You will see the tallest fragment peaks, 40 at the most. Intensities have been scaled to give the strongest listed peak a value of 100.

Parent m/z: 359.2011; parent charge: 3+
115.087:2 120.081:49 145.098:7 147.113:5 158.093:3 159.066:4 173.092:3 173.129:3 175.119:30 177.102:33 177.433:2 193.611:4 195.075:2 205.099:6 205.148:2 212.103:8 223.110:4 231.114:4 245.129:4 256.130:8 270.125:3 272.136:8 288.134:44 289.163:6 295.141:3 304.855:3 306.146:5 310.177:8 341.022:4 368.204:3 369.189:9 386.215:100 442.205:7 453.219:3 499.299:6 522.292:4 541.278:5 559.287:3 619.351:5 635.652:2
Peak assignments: {"386.22": "y3", "120.08": "imm F", "288.13": "b3-H2O", "177.10": "a2", "175.12": "y1", "369.19": "y3-NH3", "272.14": "y2-NH3", "212.10": "internal PN", "145.10": "internal TA-CO", "289.16": "y2", "205.10": "b2", "499.30": "y4", "306.15": "b3", "193.61": "y3++", "158.09": "y1-NH3", "173.09": "internal TA", "559.29": "b6-H2O", "368.20": "y3-H2O"}
Call: GFTATVIPNR [99%]
Modified residues: none
Molecular formula: C48H78N14O14
Theoretical neutral mass: 1074.5822 Da
Bond coverage: 6 of 9
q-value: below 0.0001
Protein's organism: Bacillus subtilis
Measured neutral mass: 1074.581 Da
Order not shown by the fragments: G1-F2, A4-V6

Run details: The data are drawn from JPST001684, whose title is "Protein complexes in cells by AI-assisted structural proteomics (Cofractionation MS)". Species: Bacillus subtilis subsp. subtilis str. 168. Experimental condition: strain: 168. Proteins were proteolysed with trypsin. Mass spectrometer used: Q Exactive.